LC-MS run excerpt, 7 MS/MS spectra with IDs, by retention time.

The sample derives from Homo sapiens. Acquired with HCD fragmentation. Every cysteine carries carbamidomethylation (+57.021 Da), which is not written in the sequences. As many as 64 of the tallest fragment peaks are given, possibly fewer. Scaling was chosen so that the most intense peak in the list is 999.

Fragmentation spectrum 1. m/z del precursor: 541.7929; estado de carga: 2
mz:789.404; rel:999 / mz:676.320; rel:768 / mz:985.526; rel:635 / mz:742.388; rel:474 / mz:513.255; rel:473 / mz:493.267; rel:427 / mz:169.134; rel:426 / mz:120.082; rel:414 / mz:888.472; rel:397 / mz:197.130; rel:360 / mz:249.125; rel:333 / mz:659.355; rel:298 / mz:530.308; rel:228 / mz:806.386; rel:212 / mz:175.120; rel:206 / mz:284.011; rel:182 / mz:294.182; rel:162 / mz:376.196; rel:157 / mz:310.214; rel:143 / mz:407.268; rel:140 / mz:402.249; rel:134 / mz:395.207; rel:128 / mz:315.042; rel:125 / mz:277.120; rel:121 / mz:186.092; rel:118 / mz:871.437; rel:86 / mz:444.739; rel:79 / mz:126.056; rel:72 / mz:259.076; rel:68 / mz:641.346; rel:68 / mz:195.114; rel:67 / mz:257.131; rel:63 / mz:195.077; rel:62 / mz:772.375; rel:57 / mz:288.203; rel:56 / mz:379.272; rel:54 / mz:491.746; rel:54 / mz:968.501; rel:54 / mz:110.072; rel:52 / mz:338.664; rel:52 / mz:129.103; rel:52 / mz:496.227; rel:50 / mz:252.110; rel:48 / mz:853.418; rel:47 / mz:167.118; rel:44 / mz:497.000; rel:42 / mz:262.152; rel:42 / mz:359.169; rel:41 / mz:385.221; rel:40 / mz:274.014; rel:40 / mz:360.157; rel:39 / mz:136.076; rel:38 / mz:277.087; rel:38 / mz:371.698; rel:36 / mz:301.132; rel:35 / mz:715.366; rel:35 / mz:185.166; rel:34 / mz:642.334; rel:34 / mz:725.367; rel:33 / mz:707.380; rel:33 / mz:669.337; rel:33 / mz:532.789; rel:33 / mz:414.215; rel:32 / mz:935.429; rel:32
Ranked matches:
- PPVLYHNSR [99%]
Molecular formula: C49H75N15O13
Backbone bonds with an ion: 8 of 8
Source protein: Nonsense-mediated mRNA decay factor SMG8 (SMG8, Q8ND04)
Species: Homo sapiens
Annotation:
- 110.072: imm. H
- 136.076: imm. Y
- 167.118: a2
- 169.134: internal PV-CO
- 175.120: y1
- 195.114: b2
- 197.130: internal PV
- 252.110: internal HN
- 257.131: y4^2
- 262.152: y2
- 294.182: b3
- 301.132: internal YH
- 310.214: internal PVL
- 338.664: y5^2
- 359.169: y3-NH3
- 376.196: y3
- 379.272: a4
- 395.207: y6^2
- 407.268: b4
- 414.215: internal LYH
- 444.739: y7^2
- 493.267: y8^2
- 496.227: y4-NH3
- 513.255: y4
- 532.789: precursor-H2O^2
- 676.320: y5
- 772.375: y6-NH3
- 789.404: y6
- 871.437: y7-NH3
- 888.472: y7
- 968.501: y8-NH3
- 985.526: y8

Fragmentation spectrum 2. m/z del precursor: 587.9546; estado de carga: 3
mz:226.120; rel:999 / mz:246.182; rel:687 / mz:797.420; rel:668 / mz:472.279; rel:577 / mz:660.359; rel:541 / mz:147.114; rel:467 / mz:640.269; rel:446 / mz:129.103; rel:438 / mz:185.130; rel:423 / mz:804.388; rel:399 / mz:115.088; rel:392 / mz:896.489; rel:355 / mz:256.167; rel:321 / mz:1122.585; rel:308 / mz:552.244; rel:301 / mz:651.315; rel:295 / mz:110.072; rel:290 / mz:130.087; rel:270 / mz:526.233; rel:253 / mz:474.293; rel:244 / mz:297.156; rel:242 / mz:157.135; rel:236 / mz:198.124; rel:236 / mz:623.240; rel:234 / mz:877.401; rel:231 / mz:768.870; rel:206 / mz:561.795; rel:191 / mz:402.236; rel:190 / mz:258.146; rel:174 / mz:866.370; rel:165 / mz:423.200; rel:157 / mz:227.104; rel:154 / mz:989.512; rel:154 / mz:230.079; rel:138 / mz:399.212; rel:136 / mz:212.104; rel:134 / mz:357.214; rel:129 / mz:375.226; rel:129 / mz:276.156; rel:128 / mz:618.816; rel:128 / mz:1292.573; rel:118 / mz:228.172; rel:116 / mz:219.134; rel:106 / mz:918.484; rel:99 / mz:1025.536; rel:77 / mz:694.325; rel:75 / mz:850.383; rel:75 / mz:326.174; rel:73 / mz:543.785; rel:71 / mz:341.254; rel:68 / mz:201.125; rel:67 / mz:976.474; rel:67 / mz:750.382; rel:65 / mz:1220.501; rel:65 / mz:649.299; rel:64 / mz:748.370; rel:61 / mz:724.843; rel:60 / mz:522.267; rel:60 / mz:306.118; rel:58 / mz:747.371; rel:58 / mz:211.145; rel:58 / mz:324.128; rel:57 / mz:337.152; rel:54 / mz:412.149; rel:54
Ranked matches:
- PQAGGDNPEVHGQ[+0.9840]VEVK [99%]
Molecular formula: C74H116N22O28
Backbone bonds with an ion: 12 of 16
Source protein: Nonsense-mediated mRNA decay factor SMG8 (SMG8, Q8ND04)
Species: Homo sapiens
Annotation:
- 110.072: imm. H
- 129.103: y1-H2O
- 130.087: y1-NH3
- 147.114: y1
- 198.124: a2
- 212.104: internal NP
- 226.120: b2
- 227.104: internal PE
- 228.172: y2-H2O
- 230.079: internal DN
- 246.182: y2
- 297.156: b3
- 326.174: internal PEV
- 337.152: b4-NH3
- 357.214: y3-H2O
- 375.226: y3
- 399.212: y7^2
- 423.200: internal EVHG
- 474.293: y4
- 526.233: b6
- 561.795: y10^2
- 618.816: y11^2
- 623.240: b7-NH3
- 640.269: b7
- 649.299: internal PEVHGQ[+0.9840]
- 660.359: y6
- 694.325: b14^2
- 724.843: y14-NH3^2
- 768.870: y15^2
- 797.420: y7
- 866.370: b9
- 896.489: y8
- 1025.536: y9
- 1122.585: y10

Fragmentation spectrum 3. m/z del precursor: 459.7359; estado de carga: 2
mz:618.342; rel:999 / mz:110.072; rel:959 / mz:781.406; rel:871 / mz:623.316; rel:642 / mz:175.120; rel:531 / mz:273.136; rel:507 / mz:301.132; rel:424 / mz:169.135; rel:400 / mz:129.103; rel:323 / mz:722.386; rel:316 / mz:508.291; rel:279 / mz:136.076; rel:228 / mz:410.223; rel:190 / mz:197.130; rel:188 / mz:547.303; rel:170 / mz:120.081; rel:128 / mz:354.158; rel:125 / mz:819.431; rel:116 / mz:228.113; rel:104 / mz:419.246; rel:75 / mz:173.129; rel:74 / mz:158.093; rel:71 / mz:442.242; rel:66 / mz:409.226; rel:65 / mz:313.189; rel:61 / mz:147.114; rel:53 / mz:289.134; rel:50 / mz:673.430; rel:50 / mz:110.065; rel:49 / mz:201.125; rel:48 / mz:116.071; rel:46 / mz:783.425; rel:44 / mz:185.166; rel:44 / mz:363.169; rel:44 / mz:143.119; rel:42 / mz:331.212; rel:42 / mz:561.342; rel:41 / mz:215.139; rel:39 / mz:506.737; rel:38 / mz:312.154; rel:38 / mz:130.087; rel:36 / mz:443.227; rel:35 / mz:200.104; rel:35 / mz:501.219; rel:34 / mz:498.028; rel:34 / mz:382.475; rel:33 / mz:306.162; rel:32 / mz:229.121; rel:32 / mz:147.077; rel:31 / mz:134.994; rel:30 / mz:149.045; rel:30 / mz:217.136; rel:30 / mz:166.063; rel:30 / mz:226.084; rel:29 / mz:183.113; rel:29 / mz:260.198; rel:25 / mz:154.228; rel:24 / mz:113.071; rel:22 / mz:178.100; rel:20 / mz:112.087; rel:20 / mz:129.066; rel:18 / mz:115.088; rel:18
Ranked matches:
- HYAQLMR [99%]
Molecular formula: C40H63N13O10S
Backbone bonds with an ion: 6 of 6
Source protein: Nonsense-mediated mRNA decay factor SMG8 (SMG8, Q8ND04)
Species: Homo sapiens
Annotation:
- 110.072: imm. H
- 112.087: imm. R-NH3
- 136.076: imm. Y
- 158.093: y1-NH3
- 175.120: y1
- 200.104: internal AQ
- 273.136: a2
- 289.134: y2-NH3
- 301.132: b2
- 306.162: y2
- 313.189: internal AQL
- 354.158: b3-H2O
- 363.169: internal YAQ
- 419.246: y3
- 547.303: y4
- 618.342: y5
- 781.406: y6

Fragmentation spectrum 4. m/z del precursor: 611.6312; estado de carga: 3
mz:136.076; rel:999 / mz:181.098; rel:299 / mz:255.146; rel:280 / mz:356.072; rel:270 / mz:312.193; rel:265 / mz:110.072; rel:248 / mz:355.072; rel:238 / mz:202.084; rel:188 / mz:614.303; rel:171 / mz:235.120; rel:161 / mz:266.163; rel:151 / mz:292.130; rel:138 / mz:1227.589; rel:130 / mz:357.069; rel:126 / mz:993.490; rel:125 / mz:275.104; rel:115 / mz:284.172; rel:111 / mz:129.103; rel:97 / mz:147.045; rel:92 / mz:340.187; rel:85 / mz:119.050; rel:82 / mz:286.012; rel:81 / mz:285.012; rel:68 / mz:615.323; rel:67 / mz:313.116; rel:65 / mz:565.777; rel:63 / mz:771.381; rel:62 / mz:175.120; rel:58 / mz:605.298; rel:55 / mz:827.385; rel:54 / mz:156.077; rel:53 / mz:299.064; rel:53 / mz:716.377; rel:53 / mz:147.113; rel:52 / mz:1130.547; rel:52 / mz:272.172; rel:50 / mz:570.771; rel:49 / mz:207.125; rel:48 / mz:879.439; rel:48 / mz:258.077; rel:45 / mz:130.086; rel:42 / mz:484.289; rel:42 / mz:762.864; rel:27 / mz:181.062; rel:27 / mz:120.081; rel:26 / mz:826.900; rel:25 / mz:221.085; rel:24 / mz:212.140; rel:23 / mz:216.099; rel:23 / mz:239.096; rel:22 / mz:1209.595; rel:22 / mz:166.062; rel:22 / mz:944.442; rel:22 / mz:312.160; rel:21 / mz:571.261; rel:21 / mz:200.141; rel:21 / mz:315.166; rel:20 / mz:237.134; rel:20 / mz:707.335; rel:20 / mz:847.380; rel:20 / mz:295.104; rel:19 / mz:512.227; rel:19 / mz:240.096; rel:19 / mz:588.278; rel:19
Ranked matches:
- YQSNLPHNYTMTVHK [99%]
Molecular formula: C81H121N23O24S
Backbone bonds with an ion: 10 of 14
Source protein: Nonsense-mediated mRNA decay factor SMG8 (SMG8, Q8ND04)
Species: Homo sapiens
Annotation:
- 110.072: imm. H
- 129.103: y1-H2O
- 130.086: y1-NH3
- 136.076: imm. Y
- 147.113: y1
- 202.084: internal SN
- 207.125: internal PH-CO
- 216.099: internal QS
- 235.120: internal PH
- 237.134: internal VH
- 266.163: y2-H2O
- 275.104: b2-NH3
- 284.172: y2
- 292.130: b2
- 315.166: internal SNL
- 484.289: y4
- 512.227: internal PHNY
- 565.777: y9^2
- 588.278: b5-H2O
- 605.298: y10-H2O^2
- 614.303: y10^2
- 615.323: y5
- 716.377: y6
- 762.864: y13-NH3^2
- 771.381: y13^2
- 826.900: y14-NH3^2
- 879.439: y7
- 993.490: y8
- 1130.547: y9
- 1209.595: y10-H2O
- 1227.589: y10

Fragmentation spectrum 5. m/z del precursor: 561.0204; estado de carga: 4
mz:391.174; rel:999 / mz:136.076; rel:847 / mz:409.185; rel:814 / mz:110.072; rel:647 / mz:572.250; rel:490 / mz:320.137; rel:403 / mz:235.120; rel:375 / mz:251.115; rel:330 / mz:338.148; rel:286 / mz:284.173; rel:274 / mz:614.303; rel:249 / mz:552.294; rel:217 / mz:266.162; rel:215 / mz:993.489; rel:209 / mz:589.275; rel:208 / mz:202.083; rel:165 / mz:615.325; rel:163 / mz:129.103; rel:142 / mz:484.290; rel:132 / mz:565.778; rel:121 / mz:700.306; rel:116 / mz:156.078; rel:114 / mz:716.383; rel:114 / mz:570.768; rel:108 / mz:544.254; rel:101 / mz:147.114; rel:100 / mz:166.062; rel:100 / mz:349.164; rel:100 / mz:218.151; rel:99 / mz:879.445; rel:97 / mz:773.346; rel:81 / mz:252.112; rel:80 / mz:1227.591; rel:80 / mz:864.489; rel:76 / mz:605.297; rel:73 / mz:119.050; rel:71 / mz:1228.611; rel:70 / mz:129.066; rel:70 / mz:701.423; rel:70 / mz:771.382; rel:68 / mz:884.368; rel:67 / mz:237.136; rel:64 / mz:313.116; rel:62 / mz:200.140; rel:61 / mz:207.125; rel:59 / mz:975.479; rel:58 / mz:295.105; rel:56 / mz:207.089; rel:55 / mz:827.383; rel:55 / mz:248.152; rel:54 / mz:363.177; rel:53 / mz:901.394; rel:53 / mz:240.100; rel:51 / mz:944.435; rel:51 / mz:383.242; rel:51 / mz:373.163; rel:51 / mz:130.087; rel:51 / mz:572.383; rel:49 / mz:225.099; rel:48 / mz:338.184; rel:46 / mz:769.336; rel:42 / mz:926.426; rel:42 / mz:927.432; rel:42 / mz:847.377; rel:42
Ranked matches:
- [+42.0106]-AHSAYQSNLPHNYTMTVHK [99%]
Molecular formula: C98H145N29O30S
Backbone bonds with an ion: 14 of 18
Source protein: Nonsense-mediated mRNA decay factor SMG8 (SMG8, Q8ND04)
Species: Homo sapiens
Annotation:
- 110.072: imm. H
- 129.103: y1-H2O
- 130.087: y1-NH3
- 136.076: imm. Y
- 147.114: y1
- 202.083: internal SN
- 207.089: internal HS-H2O
- 207.125: internal PH-CO
- 225.099: internal HS
- 235.120: internal PH
- 237.136: internal VH
- 251.115: b2
- 252.112: internal HN
- 266.162: y2-H2O
- 284.173: y2
- 320.137: b3-H2O
- 338.148: b3
- 338.184: internal TVH
- 349.164: internal PHN
- 383.242: y3
- 391.174: b4-H2O
- 409.185: b4
- 484.290: y4
- 544.254: a5
- 565.778: y9^2
- 572.250: b5
- 605.297: y10-H2O^2
- 614.303: y10^2
- 700.306: b6
- 716.383: y6
- 769.336: b7-H2O
- 771.382: y13^2
- 879.445: y7
- 975.479: y8-H2O
- 993.489: y8
- 1227.591: y10

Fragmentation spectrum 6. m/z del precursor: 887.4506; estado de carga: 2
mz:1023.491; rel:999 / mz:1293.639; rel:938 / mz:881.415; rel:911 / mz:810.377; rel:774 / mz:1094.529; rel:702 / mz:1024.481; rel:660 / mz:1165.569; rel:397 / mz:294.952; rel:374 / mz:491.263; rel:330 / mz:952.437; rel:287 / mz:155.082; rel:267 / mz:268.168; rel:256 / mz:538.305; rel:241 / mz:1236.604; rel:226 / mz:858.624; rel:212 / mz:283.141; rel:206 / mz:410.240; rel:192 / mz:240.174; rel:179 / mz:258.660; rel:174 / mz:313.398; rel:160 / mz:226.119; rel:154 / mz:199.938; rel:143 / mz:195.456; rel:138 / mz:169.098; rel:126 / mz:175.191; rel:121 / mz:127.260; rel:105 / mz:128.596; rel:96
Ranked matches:
- AAAPGIGAAAAAAGFDSASAR [90%]
Molecular formula: C75H120N24O26
Backbone bonds with an ion: 8 of 20
Source protein: Insulin receptor substrate 4 (IRS4, O14654)
Species: Homo sapiens
Annotation:
- 155.082: internal PG
- 169.098: internal AP
- 226.119: internal APG
- 268.168: internal PGI
- 491.263: y5
- 538.305: b7
- 810.377: y8
- 881.415: y9
- 1023.491: y11
- 1094.529: y12
- 1165.569: y13
- 1236.604: y14
- 1293.639: y15

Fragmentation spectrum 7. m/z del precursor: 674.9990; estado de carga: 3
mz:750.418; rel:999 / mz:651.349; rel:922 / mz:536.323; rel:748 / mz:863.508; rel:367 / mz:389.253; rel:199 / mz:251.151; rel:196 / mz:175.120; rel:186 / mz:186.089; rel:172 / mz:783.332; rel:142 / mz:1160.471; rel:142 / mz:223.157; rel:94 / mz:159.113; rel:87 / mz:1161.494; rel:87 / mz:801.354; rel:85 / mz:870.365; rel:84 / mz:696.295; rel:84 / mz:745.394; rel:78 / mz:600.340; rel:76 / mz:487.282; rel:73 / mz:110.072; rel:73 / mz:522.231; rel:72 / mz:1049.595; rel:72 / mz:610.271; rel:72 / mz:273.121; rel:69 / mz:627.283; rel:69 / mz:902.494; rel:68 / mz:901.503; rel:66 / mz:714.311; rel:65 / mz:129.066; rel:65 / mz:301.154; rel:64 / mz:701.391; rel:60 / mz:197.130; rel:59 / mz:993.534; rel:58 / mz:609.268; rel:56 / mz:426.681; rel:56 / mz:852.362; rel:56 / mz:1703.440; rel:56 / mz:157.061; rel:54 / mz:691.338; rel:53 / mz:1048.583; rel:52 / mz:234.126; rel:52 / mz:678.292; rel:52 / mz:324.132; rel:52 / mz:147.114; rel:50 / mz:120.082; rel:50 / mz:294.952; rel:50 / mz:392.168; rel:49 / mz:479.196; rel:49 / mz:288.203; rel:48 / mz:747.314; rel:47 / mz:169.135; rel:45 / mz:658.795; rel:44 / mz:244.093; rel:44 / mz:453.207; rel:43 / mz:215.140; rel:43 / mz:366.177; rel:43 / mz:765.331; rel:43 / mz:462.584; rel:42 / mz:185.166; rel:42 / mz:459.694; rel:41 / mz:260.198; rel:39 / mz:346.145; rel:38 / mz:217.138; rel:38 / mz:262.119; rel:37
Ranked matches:
- HIDSSSSSSSGQLVDFTLR [99%]
Molecular formula: C84H135N25O33
Backbone bonds with an ion: 13 of 18
Source protein: Nonsense-mediated mRNA decay factor SMG8 (SMG8, Q8ND04)
Species: Homo sapiens
Annotation:
- 110.072: imm. H
- 120.082: imm. F
- 175.120: y1
- 186.089: internal GQ
- 197.130: internal TL-H2O
- 215.140: internal TL
- 223.157: a2
- 251.151: b2
- 273.121: internal SGQ
- 288.203: y2
- 366.177: b3
- 389.253: y3
- 392.168: b8-H2O^2
- 453.207: b4
- 479.196: b10-H2O^2
- 487.282: y8-H2O^2
- 522.231: b5-H2O
- 536.323: y4
- 609.268: b6-H2O
- 627.283: b6
- 651.349: y5
- 696.295: b7-H2O
- 714.311: b7
- 750.418: y6
- 783.332: b8-H2O
- 863.508: y7
- 870.365: b9-H2O
- 1048.583: y9
- 1160.471: b12